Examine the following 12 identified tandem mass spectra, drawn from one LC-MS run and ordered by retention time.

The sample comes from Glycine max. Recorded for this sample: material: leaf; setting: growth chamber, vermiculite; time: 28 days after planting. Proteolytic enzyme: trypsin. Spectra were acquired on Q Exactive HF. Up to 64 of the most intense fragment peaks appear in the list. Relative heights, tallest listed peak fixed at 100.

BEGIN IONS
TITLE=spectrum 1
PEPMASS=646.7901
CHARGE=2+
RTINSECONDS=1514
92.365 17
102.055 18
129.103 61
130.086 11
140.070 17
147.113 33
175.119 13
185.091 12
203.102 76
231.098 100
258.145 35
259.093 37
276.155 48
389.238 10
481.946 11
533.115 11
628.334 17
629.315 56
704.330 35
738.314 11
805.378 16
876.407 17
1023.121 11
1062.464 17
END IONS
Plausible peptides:
- TEADATSGGGNANK, 90%
Formula: C49H81N17O24
Calculated mass: 1291.5640 Da
Explained intensity: 56%
Cleavages seen: 5 of 13
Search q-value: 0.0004
Interpreted peaks: 102.055 is immonium E, 129.103 is y1-H2O, 130.086 is y1-NH3, 147.113 is y1, 203.102 is a2, 231.098 is b2, 704.330 is y8, 805.378 is y9, 876.407 is y10, 1062.464 is y12

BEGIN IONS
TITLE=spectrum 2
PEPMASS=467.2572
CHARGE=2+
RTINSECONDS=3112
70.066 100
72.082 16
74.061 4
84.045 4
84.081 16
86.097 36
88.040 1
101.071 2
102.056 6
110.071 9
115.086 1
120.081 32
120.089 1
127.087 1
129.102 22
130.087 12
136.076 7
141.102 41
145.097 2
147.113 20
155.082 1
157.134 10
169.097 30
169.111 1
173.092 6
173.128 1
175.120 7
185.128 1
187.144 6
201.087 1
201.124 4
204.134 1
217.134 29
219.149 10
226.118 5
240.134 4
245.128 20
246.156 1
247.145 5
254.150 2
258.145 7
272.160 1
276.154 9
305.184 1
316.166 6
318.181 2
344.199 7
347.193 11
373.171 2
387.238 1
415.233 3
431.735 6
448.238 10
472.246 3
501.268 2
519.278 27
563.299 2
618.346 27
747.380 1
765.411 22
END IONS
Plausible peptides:
- APFVATAEK, 99%
Formula: C43H68N10O13
Calculated mass: 932.4967 Da
Explained intensity: 83%
Cleavages seen: 8 of 8
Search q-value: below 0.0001
Interpreted peaks: 70.066 is immonium P, 72.082 is immonium V, 74.061 is immonium T, 84.045 is immonium E-H2O, 84.081 is immonium K-NH3, 102.056 is immonium E, 120.081 is immonium F, 129.102 is y1-H2O, 130.087 is y1-NH3, 141.102 is a2, 145.097 is internal-AT-CO, 147.113 is y1, 155.082 is internal-AT-H2O, 169.097 is b2, 173.092 is internal-AT, 201.087 is internal-AE, 217.134 is internal-PF-CO, 219.149 is internal-FV-CO, 245.128 is internal-PF, 247.145 is internal-FV, 254.150 is internal-VAT-H2O, 258.145 is y2-H2O, 272.160 is internal-VAT, 276.154 is y2, 316.166 is b3, 318.181 is internal-FVA, 344.199 is internal-PFV, 347.193 is y3, 373.171 is internal-ATAE, 387.238 is a4, 415.233 is b4, 431.735 is y8++, 448.238 is y4, 501.268 is y5-H2O, 519.278 is y5, 618.346 is y6, 765.411 is y7

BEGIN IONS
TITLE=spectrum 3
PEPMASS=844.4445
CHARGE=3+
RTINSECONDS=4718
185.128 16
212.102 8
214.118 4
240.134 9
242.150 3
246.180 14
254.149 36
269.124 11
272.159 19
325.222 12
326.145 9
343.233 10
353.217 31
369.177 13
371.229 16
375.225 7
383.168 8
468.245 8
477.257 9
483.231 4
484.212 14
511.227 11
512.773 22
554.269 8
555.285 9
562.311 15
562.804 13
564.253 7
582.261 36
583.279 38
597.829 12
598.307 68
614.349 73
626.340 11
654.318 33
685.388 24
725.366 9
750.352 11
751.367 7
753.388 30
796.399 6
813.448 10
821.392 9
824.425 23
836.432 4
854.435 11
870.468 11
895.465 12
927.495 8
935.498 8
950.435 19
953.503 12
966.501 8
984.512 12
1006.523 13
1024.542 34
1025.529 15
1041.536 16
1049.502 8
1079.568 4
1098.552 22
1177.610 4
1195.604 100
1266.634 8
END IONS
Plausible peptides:
- LASVPSGGGGAVAVAAAPGGGGGGAAPAAEVK, 99%
Formula: C108H179N33O37
Calculated mass: 2530.3140 Da
Explained intensity: 62%
Cleavages seen: 18 of 31
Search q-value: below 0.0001
From protein: Uncharacterized protein (LOC100500331, C6T1E4)
Protein positions: 62-93
Interpreted peaks: 185.128 is b2, 212.102 is internal-PGG, 214.118 is internal-AAA, 240.134 is internal-AAP, 242.150 is internal-AVA, 246.180 is y2, 254.149 is b3-H2O, 269.124 is internal-PGGG, 272.159 is b3, 326.145 is internal-PGGGG, 343.233 is a4, 353.217 is b4-H2O, 369.177 is internal-PAAE, 371.229 is b4, 375.225 is y3, 383.168 is internal-PGGGGG, 468.245 is internal-PAAEV, 598.307 is y15++, 614.349 is y6, 685.388 is y7, 813.448 is y9, 836.432 is b11-H2O, 854.435 is b11, 870.468 is y10, 927.495 is y11, 935.498 is b12-H2O, 953.503 is b12, 966.501 is y12-H2O, 984.512 is y12, 1006.523 is b13-H2O, 1024.542 is b13, 1041.536 is y13, 1098.552 is y14, 1195.604 is y15, 1266.634 is y16

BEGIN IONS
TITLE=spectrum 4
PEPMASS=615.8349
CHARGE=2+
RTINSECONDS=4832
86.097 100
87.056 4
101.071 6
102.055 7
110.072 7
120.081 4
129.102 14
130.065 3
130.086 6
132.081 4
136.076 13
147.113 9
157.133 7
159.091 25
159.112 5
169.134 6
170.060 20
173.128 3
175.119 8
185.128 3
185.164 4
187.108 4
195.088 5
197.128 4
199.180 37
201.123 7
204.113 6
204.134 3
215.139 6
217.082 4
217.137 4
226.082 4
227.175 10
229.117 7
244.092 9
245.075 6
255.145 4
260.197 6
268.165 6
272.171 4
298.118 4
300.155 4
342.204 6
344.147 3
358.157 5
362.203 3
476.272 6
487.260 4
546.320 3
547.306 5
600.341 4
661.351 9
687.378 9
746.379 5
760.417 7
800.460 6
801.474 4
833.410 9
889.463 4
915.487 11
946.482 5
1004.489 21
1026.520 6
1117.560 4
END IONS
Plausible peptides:
- LLDEVNASELK, 99%
Formula: C53H91N13O20
Calculated mass: 1229.6503 Da
Explained intensity: 51%
Cleavages seen: 8 of 10
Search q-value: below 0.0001
From protein: Glycosyltransferase (LOC100816053, I1JE17)
Protein positions: 198-208
Interpreted peaks: 86.097 is immonium L/I, 87.056 is immonium N, 102.055 is immonium E, 129.102 is y1-H2O, 130.086 is y1-NH3, 147.113 is y1, 199.180 is a2, 201.123 is internal-LD-CO, 217.082 is internal-SE, 227.175 is b2, 229.117 is internal-LD, 245.075 is internal-DE, 260.197 is y2, 342.204 is b3, 344.147 is internal-DEV, 476.272 is y4, 547.306 is y5, 661.351 is y6, 760.417 is y7, 889.463 is y8, 1004.489 is y9
Looks chimeric with: WQDLSLSQPR [z=2] - 175.119 is y1, 272.171 is y2, 487.260 is y4, 687.378 is y6, 800.460 is y7, 915.487 is y8

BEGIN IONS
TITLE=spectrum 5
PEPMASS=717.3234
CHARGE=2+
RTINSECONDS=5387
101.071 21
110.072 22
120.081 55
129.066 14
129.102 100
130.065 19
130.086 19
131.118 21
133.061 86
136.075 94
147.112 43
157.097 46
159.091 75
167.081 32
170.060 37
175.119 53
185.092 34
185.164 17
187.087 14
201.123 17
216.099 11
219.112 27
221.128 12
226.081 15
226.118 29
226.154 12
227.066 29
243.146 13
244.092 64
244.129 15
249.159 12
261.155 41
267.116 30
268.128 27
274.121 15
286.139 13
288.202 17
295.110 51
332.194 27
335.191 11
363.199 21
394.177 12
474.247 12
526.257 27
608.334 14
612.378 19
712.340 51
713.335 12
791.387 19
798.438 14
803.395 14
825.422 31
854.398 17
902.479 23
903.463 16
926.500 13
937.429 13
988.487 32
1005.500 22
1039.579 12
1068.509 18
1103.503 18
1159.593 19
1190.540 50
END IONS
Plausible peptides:
- DQSDYLWYSTR, 99%
Formula: C64H88N16O22
Calculated mass: 1432.6259 Da
Explained intensity: 33%
Cleavages seen: 8 of 10
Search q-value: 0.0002
Interpreted peaks: 101.071 is immonium Q, 136.075 is immonium Y, 159.091 is immonium W, 175.119 is y1, 216.099 is a2, 226.081 is b2-H2O, 227.066 is b2-NH3, 244.092 is b2, 363.199 is y3, 526.257 is y4, 712.340 is y5, 825.422 is y6, 988.487 is y7, 1103.503 is y8, 1190.540 is y9

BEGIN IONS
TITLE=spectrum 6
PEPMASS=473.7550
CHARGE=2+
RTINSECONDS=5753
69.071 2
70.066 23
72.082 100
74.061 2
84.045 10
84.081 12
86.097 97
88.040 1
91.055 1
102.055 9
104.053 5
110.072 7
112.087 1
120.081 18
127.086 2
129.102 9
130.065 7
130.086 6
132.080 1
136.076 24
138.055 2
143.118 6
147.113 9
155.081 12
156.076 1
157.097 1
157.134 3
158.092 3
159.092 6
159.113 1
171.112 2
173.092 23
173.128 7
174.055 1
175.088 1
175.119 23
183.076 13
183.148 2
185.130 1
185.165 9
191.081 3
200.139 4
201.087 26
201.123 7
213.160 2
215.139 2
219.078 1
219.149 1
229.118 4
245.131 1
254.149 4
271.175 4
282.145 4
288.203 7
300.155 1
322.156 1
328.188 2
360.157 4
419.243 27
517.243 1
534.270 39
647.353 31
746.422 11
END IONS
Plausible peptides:
- EAVLDMLR, 99%
Formula: C40H71N11O13S
Calculated mass: 945.4954 Da
Explained intensity: 73%
Cleavages seen: 6 of 7
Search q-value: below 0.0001
Interpreted peaks: 72.082 is immonium V, 84.045 is immonium E-H2O, 86.097 is immonium L/I, 88.040 is immonium D, 102.055 is a1, 104.053 is immonium M, 112.087 is immonium R-NH3, 143.118 is internal-AV-CO, 158.092 is y1-NH3, 171.112 is internal-AV, 173.092 is a2, 175.119 is y1, 183.076 is b2-H2O, 185.165 is internal-VL-CO, 201.087 is b2, 201.123 is internal-LD-CO, 213.160 is internal-VL, 229.118 is internal-LD, 245.131 is internal-ML, 271.175 is y2-NH3, 282.145 is b3-H2O, 288.203 is y2, 300.155 is b3, 328.188 is internal-VLD, 360.157 is internal-LDM, 419.243 is y3, 517.243 is y4-NH3, 534.270 is y4, 647.353 is y5, 746.422 is y6

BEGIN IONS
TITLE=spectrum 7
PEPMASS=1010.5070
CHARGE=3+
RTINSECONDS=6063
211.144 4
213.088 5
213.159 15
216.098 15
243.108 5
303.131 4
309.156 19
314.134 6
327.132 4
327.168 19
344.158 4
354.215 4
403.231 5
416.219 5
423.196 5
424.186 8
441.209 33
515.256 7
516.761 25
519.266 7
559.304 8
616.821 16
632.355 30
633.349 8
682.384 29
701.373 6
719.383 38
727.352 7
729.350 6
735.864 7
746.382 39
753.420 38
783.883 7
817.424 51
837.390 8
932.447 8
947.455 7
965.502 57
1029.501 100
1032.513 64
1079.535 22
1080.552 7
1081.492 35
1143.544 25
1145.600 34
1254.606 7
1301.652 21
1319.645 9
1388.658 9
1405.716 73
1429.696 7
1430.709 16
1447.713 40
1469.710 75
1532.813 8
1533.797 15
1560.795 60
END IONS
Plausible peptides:
- AGPGVHLSPTDISSQLPTQNPDAPVM(ox)LDR, 99%
Formula: C129H209N37O45S
Calculated mass: 3028.4924 Da
Explained intensity: 79%
Cleavages seen: 15 of 28
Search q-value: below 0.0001
Interpreted peaks: 211.144 is internal-LP, 213.088 is internal-PD, 216.098 is internal-SQ, 243.108 is internal-QN, 303.131 is internal-SSQ, 309.156 is internal-PTQ-H2O, 314.134 is internal-PTD, 327.132 is internal-NPD, 327.168 is internal-PTQ, 344.158 is internal-TQN, 403.231 is y3, 441.209 is internal-PTQN, 515.256 is y9++, 516.761 is b11++, 519.266 is b6, 616.821 is b13++, 632.355 is b7, 682.384 is y6-CH4SO, 701.373 is b8-H2O, 719.383 is b8, 729.350 is y6-NH3, 746.382 is y6, 753.420 is y7-CH4SO, 817.424 is y7, 932.447 is y8, 965.502 is y9-CH4SO, 1029.501 is y9, 1032.513 is b11, 1143.544 is y10, 1145.600 is b12, 1301.652 is b14-H2O, 1319.645 is b14, 1429.696 is b15-H2O, 1430.709 is b15-NH3, 1447.713 is b15, 1469.710 is y13, 1532.813 is a16, 1560.795 is b16

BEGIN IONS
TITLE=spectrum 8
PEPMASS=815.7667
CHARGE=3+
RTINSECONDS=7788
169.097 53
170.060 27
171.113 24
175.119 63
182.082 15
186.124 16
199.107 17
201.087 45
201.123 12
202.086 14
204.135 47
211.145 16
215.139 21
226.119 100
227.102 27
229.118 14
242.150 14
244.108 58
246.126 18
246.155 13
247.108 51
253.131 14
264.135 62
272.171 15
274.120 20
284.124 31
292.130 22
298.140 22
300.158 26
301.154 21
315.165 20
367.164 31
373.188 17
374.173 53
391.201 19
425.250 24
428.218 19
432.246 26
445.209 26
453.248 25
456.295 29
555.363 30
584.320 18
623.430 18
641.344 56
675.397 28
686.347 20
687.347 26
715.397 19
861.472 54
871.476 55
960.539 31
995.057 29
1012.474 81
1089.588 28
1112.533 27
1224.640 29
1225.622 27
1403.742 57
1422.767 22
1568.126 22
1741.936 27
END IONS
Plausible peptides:
- QYVAEIPQLSNLEVWFQRPK, 90%
Formula: C114H173N29O31
Calculated mass: 2444.2852 Da
Explained intensity: 33%
Cleavages seen: 8 of 19
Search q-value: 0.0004
Interpreted peaks: 264.135 is a2, 274.120 is b2-H2O, 292.130 is b2, 300.158 is internal-VAE, 315.165 is internal-LSN, 373.188 is b3-H2O, 374.173 is b3-NH3, 391.201 is b3, 445.209 is b4-NH3, 675.397 is y5, 686.347 is b6-H2O, 687.347 is b6-NH3, 861.472 is y6, 871.476 is y14++, 960.539 is y7, 1089.588 is y8, 1225.622 is b11-H2O, 1403.742 is y11, 1741.936 is y14

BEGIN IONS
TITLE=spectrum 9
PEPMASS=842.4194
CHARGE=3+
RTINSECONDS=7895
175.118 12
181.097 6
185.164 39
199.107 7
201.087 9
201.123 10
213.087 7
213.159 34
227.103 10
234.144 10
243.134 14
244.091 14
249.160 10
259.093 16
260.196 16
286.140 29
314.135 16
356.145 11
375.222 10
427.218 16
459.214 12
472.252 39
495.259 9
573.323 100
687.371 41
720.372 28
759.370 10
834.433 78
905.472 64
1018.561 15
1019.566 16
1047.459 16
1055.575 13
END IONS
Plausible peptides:
- VLSDSFEAESLEEALAFNPTDLK, 90%
Formula: C112H173N25O41
Calculated mass: 2524.2221 Da
Explained intensity: 71%
Cleavages seen: 8 of 22
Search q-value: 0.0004
Interpreted peaks: 181.097 is internal-PT-H2O, 185.164 is a2, 199.107 is internal-PT, 201.087 is internal-EA, 201.123 is internal-LS, 213.159 is b2, 243.134 is internal-LE, 259.093 is internal-EE, 260.196 is y2, 314.135 is internal-PTD, 375.222 is y3, 427.218 is internal-PTDL, 573.323 is y5, 687.371 is y6, 834.433 is y7, 905.472 is y8, 1018.561 is y9, 1019.566 is y9 isotope, 1047.459 is b10-H2O

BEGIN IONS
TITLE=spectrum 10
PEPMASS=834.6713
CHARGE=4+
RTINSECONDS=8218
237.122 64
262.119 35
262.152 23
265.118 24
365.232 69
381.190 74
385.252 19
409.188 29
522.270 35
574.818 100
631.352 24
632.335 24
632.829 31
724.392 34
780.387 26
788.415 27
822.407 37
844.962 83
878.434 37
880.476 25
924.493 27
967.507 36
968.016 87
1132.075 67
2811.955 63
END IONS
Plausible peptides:
- GFGFITYTSVEEASSAIQALDGQDLHGRPIR, 90%
Formula: C147H227N41O48
Calculated mass: 3334.6582 Da
Explained intensity: 62%
Cleavages seen: 12 of 30
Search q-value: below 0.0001
Interpreted peaks: 237.122 is internal-TY-CO, 262.119 is b3, 265.118 is internal-TY, 381.190 is a4, 385.252 is y3, 409.188 is b4, 522.270 is b5, 574.818 is y10++, 632.335 is y11++, 724.392 is y13++, 788.415 is y14++, 844.962 is y15++, 880.476 is y16++, 967.507 is y18++, 1132.075 is y21++

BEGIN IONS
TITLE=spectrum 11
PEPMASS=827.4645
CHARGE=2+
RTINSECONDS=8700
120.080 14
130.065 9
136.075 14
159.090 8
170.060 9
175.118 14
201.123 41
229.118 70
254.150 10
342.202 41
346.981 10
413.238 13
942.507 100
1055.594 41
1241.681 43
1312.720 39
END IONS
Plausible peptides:
- DLLASVIPLEEWIR, 90%
Formula: C77H124N18O22
Calculated mass: 1652.9138 Da
Explained intensity: 86%
Cleavages seen: 6 of 13
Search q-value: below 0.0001
From protein: C2 NT-type domain-containing protein (LOC100785837, I1K5F5)
Protein positions: 698-711
Interpreted peaks: 159.090 is immonium W, 175.118 is y1, 201.123 is a2, 229.118 is b2, 342.202 is b3, 413.238 is b4, 942.507 is y7, 1055.594 is y8, 1241.681 is y10, 1312.720 is y11

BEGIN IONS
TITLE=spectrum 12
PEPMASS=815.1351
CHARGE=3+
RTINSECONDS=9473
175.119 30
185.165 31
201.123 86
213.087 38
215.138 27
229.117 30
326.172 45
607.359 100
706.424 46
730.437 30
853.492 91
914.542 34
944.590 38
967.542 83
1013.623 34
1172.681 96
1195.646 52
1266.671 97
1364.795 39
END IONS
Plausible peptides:
- VLKPGIEDILVADLNFVYVVAR, 90%
Formula: C115H187N27O31
Calculated mass: 2442.3886 Da
Explained intensity: 75%
Cleavages seen: 8 of 21
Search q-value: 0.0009
Interpreted peaks: 175.119 is y1, 185.165 is a2, 201.123 is internal-DI-CO, 229.117 is internal-DI, 607.359 is y5, 706.424 is y6, 730.437 is b14-NH3++, 853.492 is y7, 967.542 is y8, 1172.681 is y21++, 1195.646 is y10, 1266.671 is y11